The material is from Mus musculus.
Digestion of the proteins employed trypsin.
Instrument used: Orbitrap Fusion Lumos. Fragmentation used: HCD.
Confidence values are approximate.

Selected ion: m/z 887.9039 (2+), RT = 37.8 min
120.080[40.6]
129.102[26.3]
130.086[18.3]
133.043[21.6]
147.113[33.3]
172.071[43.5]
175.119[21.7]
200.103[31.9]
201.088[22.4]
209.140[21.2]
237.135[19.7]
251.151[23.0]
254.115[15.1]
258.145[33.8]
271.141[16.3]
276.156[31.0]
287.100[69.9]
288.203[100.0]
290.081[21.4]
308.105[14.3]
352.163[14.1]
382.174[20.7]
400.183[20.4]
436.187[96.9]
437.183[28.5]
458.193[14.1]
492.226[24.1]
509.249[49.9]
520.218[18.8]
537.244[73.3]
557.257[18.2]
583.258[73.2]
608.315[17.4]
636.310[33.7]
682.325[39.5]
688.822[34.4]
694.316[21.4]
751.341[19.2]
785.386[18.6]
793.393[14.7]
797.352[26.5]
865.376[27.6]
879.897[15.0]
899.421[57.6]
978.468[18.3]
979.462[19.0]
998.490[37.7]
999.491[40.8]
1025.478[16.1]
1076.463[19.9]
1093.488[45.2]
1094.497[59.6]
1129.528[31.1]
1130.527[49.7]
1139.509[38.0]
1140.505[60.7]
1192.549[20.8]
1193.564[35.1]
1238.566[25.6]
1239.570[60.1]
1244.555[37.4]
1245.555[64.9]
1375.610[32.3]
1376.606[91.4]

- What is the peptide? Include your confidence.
  NGDLHVDNIDVFC(cam)EK, very high

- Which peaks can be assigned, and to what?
  120.080 = imm F, 129.102 = y(1)-18, 130.086 = y(1)-17, 133.043 = imm C(cam), 147.113 = y(1), 172.071 = b(2), 209.140 = HV-28 internal, 237.135 = HV internal, 251.151 = LH internal, 258.145 = y(2)-18, 276.156 = y(2), 287.100 = b(3), 290.081 = C(cam)E internal, 308.105 = FC(cam) internal, 352.163 = HVD internal, 382.174 = b(4)-18, 400.183 = b(4), 436.187 = y(3), 509.249 = a(5), 520.218 = b(5)-17, 537.244 = b(5), 583.258 = y(4), 608.315 = a(6), 636.310 = b(6), 682.325 = y(5), 751.341 = b(7), 797.352 = y(6), 865.376 = b(8), 978.468 = b(9), 1076.463 = b(10)-17, 1093.488 = b(10), 1094.497 = b(10) M+1, 1139.509 = y(9), 1192.549 = b(11), 1238.566 = y(10), 1375.610 = y(11)

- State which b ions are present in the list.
  b2, b3, b4, b5, b6, b7, b8, b9, b10 and b11.